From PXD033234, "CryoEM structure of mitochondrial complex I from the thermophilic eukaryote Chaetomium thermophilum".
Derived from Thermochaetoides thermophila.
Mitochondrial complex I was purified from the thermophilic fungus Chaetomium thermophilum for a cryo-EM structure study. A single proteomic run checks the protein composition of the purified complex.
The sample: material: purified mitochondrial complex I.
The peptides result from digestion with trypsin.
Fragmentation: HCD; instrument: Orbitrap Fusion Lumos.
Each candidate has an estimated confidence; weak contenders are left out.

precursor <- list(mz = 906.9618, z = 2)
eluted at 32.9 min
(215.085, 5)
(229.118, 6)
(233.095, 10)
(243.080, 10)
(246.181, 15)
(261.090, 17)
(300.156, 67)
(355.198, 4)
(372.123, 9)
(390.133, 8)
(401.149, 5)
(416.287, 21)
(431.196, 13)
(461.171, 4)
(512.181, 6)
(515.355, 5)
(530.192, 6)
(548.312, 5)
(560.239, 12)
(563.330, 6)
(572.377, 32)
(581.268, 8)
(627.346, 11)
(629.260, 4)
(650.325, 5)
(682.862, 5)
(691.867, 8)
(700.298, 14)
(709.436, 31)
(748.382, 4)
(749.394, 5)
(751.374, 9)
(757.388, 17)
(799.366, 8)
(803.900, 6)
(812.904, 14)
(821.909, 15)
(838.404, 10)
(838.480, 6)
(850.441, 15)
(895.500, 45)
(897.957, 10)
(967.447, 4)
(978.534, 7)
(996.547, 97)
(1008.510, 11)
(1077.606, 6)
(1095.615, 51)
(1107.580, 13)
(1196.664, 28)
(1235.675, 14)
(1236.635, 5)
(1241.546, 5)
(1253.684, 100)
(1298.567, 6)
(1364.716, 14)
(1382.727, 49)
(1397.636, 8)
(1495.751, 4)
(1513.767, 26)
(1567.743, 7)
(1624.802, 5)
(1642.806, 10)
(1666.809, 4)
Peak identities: 246.18 y2 +VK, 416.29 y4 +GL, 515.36 y5 +V, 572.38 y6 +G, 709.44 y7 +H, 838.48 y8 +E, 895.50 y9 +G, 996.55 y10 +T, 1095.62 y11 +V, 548.31 y11^2, 1196.66 y12 +T, 1253.68 y13 +G, 627.35 y13^2, 1382.73 y14 +E, 691.87 y14^2, 1513.77 y15 +M, 757.39 y15^2, 1642.81 y16 +E, 821.91 y16^2, 300.16 b3 +AVE, 431.20 b4 +M, 560.24 b5 +E, 1241.55 b12, 1298.57 b13 +G, 1397.64 b14 +V, 1567.74 b16 +GL, 1666.81 b17 +V, 978.53 y10-18, 1077.61 y11-18, 1235.68 y13-18, 1364.72 y14-18, 682.86 y14-18^2, 1495.75 y15-18, 748.38 y15-18^2, 1624.80 y16-18, 812.90 y16-18^2, 700.30 b7-18, 799.37 b8-18, 897.96 prec-18^2, 229.12 int(VE), 233.10 int(EM-28), 243.08 int(EM-18), 261.09 int(EM), 372.12 int(EME-18), 390.13 int(EME)
Best match: AVEMEGTVTGEHGVGLVK
Probability: 0.99
Modified residues: none
Explained intensity: 87%
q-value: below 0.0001
Protein: D-lactate dehydrogenase (cytochrome) (CTHT_0073400, G0SHU4)
Protein positions: 546-563
Precursor neutral mass: 1811.909 Da